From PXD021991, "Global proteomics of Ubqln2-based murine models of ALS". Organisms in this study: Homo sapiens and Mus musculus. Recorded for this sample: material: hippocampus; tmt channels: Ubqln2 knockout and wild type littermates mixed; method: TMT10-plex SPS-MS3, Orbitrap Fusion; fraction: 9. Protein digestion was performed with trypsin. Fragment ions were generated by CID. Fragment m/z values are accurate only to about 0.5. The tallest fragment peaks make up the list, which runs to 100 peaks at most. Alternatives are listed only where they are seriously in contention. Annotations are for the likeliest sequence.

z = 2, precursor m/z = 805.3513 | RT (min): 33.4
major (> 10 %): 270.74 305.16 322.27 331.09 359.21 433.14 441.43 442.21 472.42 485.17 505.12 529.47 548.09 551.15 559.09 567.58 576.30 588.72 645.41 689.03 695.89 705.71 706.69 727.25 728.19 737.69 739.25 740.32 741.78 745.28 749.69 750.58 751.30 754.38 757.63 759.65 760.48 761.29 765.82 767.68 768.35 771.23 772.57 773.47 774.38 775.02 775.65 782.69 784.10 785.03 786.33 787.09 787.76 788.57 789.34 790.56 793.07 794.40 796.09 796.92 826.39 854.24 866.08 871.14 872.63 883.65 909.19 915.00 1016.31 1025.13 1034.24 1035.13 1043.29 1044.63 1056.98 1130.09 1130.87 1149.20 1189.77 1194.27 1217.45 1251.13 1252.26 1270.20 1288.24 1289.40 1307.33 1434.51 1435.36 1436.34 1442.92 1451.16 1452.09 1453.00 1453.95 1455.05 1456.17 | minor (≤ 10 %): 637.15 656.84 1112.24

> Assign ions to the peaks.
* 727.25 = y6
* 784.10 = y7
* 871.14 = y8
* 1034.24 = y9
* 1194.27 = y10
* 1251.13 = y11
* 576.30 = b3
* 739.25 = b4
* 826.39 = b5
* 1043.29 = b7
* 1130.09 = b8
* 1217.45 = b9
* 1288.24 = b10
* 1435.36 = b11
* 1025.13 = b7-H2O
* 1112.24 = b8-H2O
* 331.09 = a1
* 548.09 = a3
* 796.09 = precursor-H2O^2
* 740.32 = b4 13C
* 785.03 = y7 13C
* 1252.26 = y11 13C
* 1289.40 = b10 13C
* 1436.34 = b11 13C

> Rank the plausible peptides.
(tmt)-EGC(cam)YSGC(cam)SSAFR
Conf.: very high
Runners-up: none

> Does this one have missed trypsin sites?
Count: 0.